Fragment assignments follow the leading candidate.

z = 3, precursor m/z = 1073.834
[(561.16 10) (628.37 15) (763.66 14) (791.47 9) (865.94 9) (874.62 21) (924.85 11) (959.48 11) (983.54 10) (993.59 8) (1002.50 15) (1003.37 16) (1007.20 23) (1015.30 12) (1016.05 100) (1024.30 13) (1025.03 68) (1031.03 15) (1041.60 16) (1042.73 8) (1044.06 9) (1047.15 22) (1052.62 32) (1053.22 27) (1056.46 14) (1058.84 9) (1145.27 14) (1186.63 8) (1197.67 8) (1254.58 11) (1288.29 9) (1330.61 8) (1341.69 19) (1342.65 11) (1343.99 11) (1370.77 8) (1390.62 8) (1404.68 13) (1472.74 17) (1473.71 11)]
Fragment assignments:
- y6+, 628.37
- y7+ +Y, 791.47
- y11+, 1197.67
- y12+ +G, 1254.58
- y13+ +S, 1341.69
- y14+ +M, 1472.74
- y24++, 1330.61
- b4+, 561.16
- b9+, 1186.63
- b14++, 874.62
- b16++ +MS, 983.54
- b27+++, 1016.05
- b8-NH3+, 1056.46
- y13+ isotope, 1342.65
- y14+ isotope, 1473.71
Possible identities: {"(cam)-C(cam)DIDIRKDLYANNVMSGGTTM(ox)YPGIADR": 0.25, "C(cam)DID(cam)IRKDLYANNVMSGGTTM(ox)YPGIADR": 0.05, "C(cam)D(cam)IDIRKDLYANNVMSGGTTM(ox)YPGIADR": 0.05, "something else": 0.65}
The peaks do not settle the modification site.

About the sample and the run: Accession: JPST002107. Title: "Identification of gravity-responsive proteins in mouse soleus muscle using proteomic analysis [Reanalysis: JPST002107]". Source species: Mus musculus. The sample: strain: C57BL/6J; material: soleus muscle; treatment: hypergravity. Digested with trypsin. Spectra were acquired on LTQ Orbitrap Elite. Fragment m/z values are accurate only to about 0.5.